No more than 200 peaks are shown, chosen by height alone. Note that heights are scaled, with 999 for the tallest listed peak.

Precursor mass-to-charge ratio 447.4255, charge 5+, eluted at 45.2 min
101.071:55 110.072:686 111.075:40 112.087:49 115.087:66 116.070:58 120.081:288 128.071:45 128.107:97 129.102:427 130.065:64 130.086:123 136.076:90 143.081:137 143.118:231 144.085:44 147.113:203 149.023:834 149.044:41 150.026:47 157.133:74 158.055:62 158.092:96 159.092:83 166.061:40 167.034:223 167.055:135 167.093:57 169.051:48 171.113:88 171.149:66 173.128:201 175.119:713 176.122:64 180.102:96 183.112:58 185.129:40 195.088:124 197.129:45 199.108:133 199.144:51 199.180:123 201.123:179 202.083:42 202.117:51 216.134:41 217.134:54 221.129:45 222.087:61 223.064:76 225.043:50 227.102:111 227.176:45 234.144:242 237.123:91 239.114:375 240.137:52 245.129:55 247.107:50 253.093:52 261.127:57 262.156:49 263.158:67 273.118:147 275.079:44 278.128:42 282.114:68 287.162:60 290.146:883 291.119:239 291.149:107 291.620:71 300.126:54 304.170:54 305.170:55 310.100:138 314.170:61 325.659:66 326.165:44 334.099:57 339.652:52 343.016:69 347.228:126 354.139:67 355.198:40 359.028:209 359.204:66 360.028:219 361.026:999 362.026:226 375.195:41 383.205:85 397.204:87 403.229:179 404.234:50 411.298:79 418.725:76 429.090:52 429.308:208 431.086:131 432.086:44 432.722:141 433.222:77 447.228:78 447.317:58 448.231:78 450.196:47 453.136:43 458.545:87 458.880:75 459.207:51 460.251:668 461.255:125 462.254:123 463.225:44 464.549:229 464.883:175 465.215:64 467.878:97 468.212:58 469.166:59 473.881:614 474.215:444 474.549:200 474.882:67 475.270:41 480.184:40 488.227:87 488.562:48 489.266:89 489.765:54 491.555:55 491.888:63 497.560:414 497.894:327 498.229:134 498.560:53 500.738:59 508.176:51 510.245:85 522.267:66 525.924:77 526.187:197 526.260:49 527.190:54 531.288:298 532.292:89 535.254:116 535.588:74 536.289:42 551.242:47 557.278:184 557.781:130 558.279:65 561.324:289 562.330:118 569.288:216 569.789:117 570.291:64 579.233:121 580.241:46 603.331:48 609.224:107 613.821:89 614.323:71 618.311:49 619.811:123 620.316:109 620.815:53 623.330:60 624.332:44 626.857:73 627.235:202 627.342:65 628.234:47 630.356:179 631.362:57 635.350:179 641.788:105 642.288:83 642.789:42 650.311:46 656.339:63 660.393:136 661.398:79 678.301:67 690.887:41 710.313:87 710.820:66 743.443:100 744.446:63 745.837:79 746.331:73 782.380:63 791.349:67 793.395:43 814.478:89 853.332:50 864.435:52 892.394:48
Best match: THDDGTPEKPFGHALVAGIDR
How sure: firm, 99%
Modified residues: none | Calculated mass: 2232.0923 Da | Precursor error: -0.5 ppm | Intensity explained: 39% | Cleavages seen: 15 of 20
Fragment matches:
110.072 imm. H
111.075 imm. H 13C
112.087 imm. R-NH3
120.081 imm. F
158.092 y1-NH3+
175.119 y1+
176.122 y1+ 13C
202.117 y3++
239.114 b2+
273.118 y2-NH3+
290.146 y2+
291.149 y2+ 13C
354.139 b3+
355.198 int. PEK
403.229 y3+
404.234 y3+ 13C
460.251 y4+
461.255 y4+ 13C
469.166 b4+
473.881 b13+++
474.215 b13+++ 13C
474.549 b13+++ 13C2
474.882 b13+++ 13C3
497.560 b14+++
497.894 b14+++ 13C
498.229 b14+++ 13C2
498.560 b14+++ 13C3
508.176 b5-H2O+
510.245 int. PFGHA
526.187 b5+
527.190 b5+ 13C
531.288 y5+
532.292 y5+ 13C
535.254 b15+++
535.588 b15+++ 13C
609.224 b6-H2O+
623.330 int. PFGHAL
624.332 int. PFGHAL 13C
627.235 b6+
628.234 b6+ 13C
630.356 y6+
631.362 y6+ 13C
641.788 b12++
642.288 b12++ 13C
642.789 b12++ 13C2
656.339 int. PEKPFG
690.887 y13++
710.313 b13++
710.820 b13++ 13C
743.443 y7+
744.446 y7+ 13C
745.837 b14++
814.478 y8+
853.332 b8+

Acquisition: Sample organism: Drosophila melanogaster. Digestion was done with trypsin. Fragmentation by HCD; spectra measured on Q Exactive.